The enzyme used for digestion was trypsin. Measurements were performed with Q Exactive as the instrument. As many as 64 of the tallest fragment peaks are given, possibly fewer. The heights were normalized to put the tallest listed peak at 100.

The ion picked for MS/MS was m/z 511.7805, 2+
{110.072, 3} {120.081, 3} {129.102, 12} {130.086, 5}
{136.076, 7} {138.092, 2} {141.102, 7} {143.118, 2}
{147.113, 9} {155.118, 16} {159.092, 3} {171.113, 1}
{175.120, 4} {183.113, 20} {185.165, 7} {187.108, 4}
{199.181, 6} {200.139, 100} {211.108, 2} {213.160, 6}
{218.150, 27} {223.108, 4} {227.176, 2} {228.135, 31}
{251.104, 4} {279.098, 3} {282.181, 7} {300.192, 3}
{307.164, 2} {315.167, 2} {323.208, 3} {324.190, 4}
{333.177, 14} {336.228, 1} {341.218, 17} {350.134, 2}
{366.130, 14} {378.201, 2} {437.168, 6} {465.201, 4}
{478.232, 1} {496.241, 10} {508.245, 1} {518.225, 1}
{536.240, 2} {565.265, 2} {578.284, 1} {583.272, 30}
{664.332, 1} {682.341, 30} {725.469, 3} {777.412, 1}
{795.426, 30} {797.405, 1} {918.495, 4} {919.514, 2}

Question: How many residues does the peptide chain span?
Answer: Its length is 9 residues.

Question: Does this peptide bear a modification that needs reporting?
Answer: No reportable modification.

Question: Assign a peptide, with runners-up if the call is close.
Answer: NLLVSYDAK
Certainty: 99%

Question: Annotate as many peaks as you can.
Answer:
147.113  y1
218.150  y2
333.177  y3
496.241  y4
583.272  y5
682.341  y6
795.426  y7
228.135  b2
341.218  b3
129.102  y1-H2O
130.086  y1-NH3
315.167  y3-H2O
478.232  y4-H2O
565.265  y5-H2O
664.332  y6-H2O
777.412  y7-H2O
211.108  b2-NH3
323.208  b3-H2O
324.190  b3-NH3
200.139  a2
185.165  internal LV-CO
187.108  internal VS
199.181  internal LL-CO
213.160  internal LV
223.108  internal SY-CO
227.176  internal LL
251.104  internal SY
279.098  internal YD
282.181  internal LVS-H2O
300.192  internal LVS
350.134  internal YDA
366.130  internal SYD
437.168  internal SYDA
465.201  internal VSYD
136.076  Imm-Y

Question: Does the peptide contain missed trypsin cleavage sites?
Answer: No.

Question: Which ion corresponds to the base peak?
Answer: The ion a2 gives the peak at m/z 200.139; it corresponds to the first 2 residues (NL), charge 1+, minus CO.

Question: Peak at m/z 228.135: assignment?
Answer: m/z 228.135 is b2: the first 2 residues (NL), charge 1+.

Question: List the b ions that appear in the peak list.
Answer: b2 and b3.